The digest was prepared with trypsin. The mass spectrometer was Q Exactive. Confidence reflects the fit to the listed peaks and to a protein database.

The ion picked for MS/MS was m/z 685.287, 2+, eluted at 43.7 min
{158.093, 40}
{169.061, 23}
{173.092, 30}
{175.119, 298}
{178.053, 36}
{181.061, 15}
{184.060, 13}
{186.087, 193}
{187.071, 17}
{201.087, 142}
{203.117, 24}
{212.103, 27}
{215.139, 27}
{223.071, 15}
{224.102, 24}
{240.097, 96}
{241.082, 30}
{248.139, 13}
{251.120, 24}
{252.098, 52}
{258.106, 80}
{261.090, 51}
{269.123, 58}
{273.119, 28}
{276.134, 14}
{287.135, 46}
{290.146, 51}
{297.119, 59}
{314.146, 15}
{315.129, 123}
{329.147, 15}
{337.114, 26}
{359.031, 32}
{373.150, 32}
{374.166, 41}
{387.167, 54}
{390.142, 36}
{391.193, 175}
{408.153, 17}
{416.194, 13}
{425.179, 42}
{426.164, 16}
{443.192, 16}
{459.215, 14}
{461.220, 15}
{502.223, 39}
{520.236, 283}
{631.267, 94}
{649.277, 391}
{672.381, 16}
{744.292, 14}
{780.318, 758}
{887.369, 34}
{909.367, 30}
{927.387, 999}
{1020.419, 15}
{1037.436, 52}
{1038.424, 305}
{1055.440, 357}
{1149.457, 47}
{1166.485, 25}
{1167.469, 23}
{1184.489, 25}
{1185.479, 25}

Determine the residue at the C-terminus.
Arginine, written R.

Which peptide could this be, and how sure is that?
GGAEQFMEETDR, almost certain, 99%

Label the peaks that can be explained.
158.093: a3, 173.092: internal-AE-CO, 175.119: y1, 186.087: b3, 201.087: internal-AE, 240.097: internal-EQ-H2O, 248.139: internal-QF-CO, 258.106: internal-EQ, 261.090: internal-ME, 273.119: y2-NH3, 276.134: internal-QF, 287.135: a4, 290.146: y2, 297.119: b4-H2O, 315.129: b4, 329.147: internal-AEQ, 374.166: y3-NH3, 391.193: y3, 425.179: b5-H2O, 426.164: b5-NH3, 443.192: b5, 502.223: y4-H2O, 520.236: y4, 631.267: y5-H2O, 649.277: y5, 780.318: y6, 927.387: y7, 1037.436: y8-H2O, 1038.424: y8-NH3, 1055.440: y8, 1166.485: y9-H2O, 1167.469: y9-NH3, 1184.489: y9

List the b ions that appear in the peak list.
b3, b4 and b5.

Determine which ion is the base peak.
The identity of the m/z 927.387 peak is y7: the last 7 residues (FMEETDR), charge 1+.